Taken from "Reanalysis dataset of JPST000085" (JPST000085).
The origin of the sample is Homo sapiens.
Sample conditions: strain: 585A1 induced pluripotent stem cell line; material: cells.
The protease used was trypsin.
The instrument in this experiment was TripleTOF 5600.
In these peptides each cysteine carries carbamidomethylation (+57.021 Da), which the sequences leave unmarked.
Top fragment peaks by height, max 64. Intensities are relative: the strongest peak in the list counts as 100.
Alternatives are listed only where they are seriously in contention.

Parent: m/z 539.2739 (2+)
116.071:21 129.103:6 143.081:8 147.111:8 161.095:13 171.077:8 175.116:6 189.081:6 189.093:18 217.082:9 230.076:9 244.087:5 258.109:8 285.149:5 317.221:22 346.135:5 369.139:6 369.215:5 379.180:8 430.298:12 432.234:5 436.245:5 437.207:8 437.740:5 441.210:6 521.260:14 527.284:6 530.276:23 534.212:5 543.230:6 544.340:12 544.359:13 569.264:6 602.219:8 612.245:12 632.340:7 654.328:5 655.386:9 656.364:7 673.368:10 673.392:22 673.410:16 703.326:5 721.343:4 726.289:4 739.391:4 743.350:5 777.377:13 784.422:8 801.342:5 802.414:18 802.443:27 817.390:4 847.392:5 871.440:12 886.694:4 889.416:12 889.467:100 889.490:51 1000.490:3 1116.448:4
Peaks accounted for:
m/z 147.111: y1
m/z 317.221: y3
m/z 430.298: y4
m/z 544.340: y5
m/z 673.392: y6
m/z 802.443: y7
m/z 889.467: y8
m/z 534.212: b5
m/z 129.103: y1-H2O
m/z 655.386: y6-H2O
m/z 656.364: y6-NH3
m/z 784.422: y7-H2O
m/z 871.440: y8-H2O
m/z 171.077: b2-H2O
m/z 258.109: b3-H2O
m/z 801.342: b8-NH3
m/z 161.095: a2
m/z 530.276: precursor-H2O²⁺
m/z 217.082: internal SE
Candidate sequences:
#1 STSEENIGIK (99%)
Modified residues: none; Precursor mass error: -1.6 ppm; Matched intensity: 46%; Backbone bonds with an ion: 7 of 9; Source protein: Glomulin (GLMN, Q92990); Precursor neutral mass: 1076.533 Da; Residues the ladder does not order: S1-T2, G8-I9